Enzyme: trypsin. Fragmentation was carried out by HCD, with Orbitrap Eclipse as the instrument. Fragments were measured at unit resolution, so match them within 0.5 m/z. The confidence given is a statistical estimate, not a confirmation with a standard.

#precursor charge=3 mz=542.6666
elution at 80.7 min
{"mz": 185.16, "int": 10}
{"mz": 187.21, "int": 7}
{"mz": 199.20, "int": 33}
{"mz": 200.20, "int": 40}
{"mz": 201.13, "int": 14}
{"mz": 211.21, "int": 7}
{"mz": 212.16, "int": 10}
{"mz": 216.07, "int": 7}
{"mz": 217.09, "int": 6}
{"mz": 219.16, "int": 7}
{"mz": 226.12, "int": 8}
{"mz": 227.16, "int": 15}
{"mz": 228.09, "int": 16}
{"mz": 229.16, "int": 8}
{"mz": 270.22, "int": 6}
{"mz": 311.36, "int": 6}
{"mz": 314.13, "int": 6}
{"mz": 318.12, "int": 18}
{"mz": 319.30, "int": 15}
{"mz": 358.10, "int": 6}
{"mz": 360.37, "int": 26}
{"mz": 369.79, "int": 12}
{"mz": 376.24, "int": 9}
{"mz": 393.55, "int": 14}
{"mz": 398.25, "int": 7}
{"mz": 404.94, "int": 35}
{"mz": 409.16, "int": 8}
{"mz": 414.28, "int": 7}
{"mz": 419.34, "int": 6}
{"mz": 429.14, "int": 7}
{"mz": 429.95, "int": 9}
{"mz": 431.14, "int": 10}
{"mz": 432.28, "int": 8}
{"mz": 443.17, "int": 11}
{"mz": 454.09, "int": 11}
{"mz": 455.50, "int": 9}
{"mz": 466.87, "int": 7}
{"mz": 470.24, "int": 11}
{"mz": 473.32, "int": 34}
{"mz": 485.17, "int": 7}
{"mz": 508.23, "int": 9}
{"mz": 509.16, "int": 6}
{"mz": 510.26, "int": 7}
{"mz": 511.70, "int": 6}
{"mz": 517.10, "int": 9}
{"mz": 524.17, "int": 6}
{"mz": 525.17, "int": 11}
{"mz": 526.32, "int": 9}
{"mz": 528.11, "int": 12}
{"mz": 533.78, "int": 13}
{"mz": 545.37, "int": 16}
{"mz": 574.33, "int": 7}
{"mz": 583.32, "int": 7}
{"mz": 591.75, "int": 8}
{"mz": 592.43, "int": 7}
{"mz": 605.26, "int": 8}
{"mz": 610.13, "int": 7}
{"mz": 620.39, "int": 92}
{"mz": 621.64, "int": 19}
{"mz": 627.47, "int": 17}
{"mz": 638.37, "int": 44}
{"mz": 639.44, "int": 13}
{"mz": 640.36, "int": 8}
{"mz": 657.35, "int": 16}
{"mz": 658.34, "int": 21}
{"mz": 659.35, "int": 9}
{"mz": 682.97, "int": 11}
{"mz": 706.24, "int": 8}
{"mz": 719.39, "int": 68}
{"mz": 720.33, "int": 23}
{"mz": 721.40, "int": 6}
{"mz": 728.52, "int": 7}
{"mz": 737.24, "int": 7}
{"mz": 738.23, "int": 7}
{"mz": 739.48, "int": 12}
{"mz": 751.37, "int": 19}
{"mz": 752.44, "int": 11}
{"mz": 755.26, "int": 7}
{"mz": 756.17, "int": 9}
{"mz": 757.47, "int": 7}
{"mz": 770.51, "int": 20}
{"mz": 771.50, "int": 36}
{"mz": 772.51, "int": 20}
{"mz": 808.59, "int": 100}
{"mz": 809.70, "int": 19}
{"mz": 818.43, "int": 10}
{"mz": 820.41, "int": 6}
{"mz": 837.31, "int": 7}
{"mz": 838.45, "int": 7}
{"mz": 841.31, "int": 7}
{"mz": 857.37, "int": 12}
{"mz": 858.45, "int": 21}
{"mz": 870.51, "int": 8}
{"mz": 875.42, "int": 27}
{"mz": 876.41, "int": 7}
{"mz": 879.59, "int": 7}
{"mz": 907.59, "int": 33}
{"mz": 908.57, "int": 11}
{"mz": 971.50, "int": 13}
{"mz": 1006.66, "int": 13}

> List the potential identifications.
RLLSPALGVVFLNAR (99%)

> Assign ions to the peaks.
ion	m/z
b8	808.59
y5	620.39
y6	719.39
b6	638.37
b8++	404.94
y4	473.32
b9	907.59
y3 or y6++	360.37
y6 13C	720.33
y8-NH3	858.45
b8 13C	809.70
b6 13C	639.44
b10	1006.66
b9 13C	908.57
b4	470.24
y7	818.43
b7++	376.24
b2	270.22

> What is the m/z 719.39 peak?
For m/z 719.39, the assignment is y6: the last 6 residues (VFLNAR), charge 1+.

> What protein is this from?
Microtubule-associated protein 1S (Map1s, Q8C052), residues 321 to 335.

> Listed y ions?
y4, y5, y6 and y7.